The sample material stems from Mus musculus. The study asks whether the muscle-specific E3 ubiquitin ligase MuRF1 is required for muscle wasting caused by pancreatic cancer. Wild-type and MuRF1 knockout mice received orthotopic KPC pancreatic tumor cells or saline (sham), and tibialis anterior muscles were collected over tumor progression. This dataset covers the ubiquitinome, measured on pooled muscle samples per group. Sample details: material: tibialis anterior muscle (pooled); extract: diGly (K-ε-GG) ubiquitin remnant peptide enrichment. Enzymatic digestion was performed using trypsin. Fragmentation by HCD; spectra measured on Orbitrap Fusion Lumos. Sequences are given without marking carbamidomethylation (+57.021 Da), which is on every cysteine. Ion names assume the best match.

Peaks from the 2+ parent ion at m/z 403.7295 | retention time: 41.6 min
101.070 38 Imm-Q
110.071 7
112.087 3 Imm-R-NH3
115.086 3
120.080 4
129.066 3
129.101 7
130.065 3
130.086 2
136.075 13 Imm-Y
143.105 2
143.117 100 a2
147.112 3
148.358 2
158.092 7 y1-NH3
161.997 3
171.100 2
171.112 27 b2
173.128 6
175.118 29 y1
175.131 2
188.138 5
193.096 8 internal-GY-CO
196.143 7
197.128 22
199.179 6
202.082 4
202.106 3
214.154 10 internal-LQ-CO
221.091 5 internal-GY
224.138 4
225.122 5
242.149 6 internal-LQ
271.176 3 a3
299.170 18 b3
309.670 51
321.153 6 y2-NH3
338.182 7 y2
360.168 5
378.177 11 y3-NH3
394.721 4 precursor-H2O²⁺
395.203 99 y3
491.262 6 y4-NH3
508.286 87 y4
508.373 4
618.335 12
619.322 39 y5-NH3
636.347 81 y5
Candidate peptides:
1) GLQIGYR (95%)
Molecular formula: C36H59N11O10
Mass error: -0.2 ppm
Share of listed intensity explained: 78%
Cleavages seen: 5 of 6
Residues the ladder does not order: G1-L2